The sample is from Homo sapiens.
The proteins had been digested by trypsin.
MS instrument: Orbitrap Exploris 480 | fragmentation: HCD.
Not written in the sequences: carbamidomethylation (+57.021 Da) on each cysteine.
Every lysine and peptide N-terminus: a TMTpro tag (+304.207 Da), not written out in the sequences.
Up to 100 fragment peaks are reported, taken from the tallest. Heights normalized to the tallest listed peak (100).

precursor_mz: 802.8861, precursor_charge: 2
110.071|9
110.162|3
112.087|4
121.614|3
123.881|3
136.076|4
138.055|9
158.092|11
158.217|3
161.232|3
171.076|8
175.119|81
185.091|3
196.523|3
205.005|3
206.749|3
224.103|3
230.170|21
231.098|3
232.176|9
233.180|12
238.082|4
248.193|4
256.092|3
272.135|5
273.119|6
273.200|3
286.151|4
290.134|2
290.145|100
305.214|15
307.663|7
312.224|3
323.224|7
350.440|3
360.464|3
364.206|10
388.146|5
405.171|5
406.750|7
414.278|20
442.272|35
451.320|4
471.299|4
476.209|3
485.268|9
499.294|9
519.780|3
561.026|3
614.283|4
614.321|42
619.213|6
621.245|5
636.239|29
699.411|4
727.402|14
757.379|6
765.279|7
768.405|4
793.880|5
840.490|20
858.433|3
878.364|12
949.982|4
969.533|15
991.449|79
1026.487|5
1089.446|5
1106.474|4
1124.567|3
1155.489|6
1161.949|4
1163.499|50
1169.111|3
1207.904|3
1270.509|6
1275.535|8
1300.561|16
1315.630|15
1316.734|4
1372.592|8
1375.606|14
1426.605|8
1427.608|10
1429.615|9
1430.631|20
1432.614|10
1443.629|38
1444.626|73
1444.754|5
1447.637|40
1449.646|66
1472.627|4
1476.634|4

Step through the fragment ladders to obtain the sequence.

The precursor at m/z 802.8861 with charge 2+ has a neutral mass of 1603.758 Da.

y series, C-terminal end first, starting from the mass of water plus a proton (19.018):
y1 175.119: +156.101 = R
y2 290.145: +115.026 = D
y3 405.171: +115.026 = D
y4 476.209: +71.038 = A
y5 636.239: +160.030 = C(+57.02)
y6 765.279: +129.040 = E
y7 878.364: +113.085 = L/I
y8 991.449: +113.085 = L/I
y9 1106.474: +115.025 = D
y10 1163.499: +57.025 = G
Subtracting the last y ion from MH+: 441.27 = H with the terminal +304.21

For the b series, read from the N-terminus and start from a proton (1.007):
b1 442.272: +441.265 = H with the terminal +304.21
b2 499.294: +57.022 = G
b3 614.321: +115.027 = D
b4 727.402: +113.081 = L/I
b5 840.490: +113.088 = L/I
b6 969.533: +129.043 = E
b? 1315.630: +346.097 = possibly C(+57.02) + W
Interval from the last b ion to the full peptide (MH+ less H2O): 271.12 = possibly D + R

HGDLLECADDR, calculated mass 1603.759 Da, is the peptide that was matched. Caveat: nothing in these steps tells L from I.

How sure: 99%
Fragment annotation: 110.071 H immonium, 112.087 R-NH3 immonium, 158.092 y1-NH3, 175.119 y1, 272.135 y2-H2O, 273.119 y2-NH3, 290.145 y2, 305.214 intact tag, 388.146 y3-NH3, 405.171 y3, 414.278 a1, 442.272 b1, 471.299 a2, 476.209 y4, 485.268 b6^2, 499.294 b2, 614.321 b3, 619.213 y5-NH3, 636.239 y5, 699.411 a4, 727.402 b4, 765.279 y6, 793.880 p-H2O^2, 840.490 b5, 878.364 y7, 969.533 b6, 991.449 y8, 1089.446 y9-NH3, 1106.474 y9, 1163.499 y10, 1315.630 b9